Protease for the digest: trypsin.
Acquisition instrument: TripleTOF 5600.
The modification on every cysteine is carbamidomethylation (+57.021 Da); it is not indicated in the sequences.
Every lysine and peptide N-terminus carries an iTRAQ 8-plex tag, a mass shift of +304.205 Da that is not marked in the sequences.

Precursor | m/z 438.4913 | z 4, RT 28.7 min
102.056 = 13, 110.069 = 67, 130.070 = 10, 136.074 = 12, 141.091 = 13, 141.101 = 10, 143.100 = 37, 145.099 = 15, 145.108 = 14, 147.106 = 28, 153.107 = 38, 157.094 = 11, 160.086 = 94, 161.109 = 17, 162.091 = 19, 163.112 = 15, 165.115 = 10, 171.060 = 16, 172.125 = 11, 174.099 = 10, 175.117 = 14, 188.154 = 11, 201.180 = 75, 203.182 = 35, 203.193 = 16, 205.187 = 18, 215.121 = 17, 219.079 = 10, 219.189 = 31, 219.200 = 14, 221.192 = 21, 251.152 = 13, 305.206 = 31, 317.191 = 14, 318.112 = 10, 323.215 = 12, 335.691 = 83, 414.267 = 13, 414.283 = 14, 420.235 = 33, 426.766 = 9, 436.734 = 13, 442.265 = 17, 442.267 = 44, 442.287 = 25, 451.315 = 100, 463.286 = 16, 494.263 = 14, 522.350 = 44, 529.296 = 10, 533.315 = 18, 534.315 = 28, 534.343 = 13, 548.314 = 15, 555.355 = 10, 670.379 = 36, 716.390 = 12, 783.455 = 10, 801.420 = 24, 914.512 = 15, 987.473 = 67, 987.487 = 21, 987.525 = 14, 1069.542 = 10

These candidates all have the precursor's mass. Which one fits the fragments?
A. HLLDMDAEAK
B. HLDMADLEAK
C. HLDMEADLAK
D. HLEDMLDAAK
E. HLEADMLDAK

Option B. Number of matched b and y ions: 6 for A, 9 for B, 7 for C, 4 for D and 4 for E.

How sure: 99%
Explained peaks:
y_1: 451.315
y_2: 522.350
b_1: 442.267
b_2: 555.355
b_3: 670.379
b_3 2+: 335.691
b_4: 801.420
b_5 2+: 436.734
b_6: 987.487
y_3-H2O 2+: 317.191
a_1: 414.283
internal-DMA: 318.112
imm. E: 102.056
imm. H: 110.069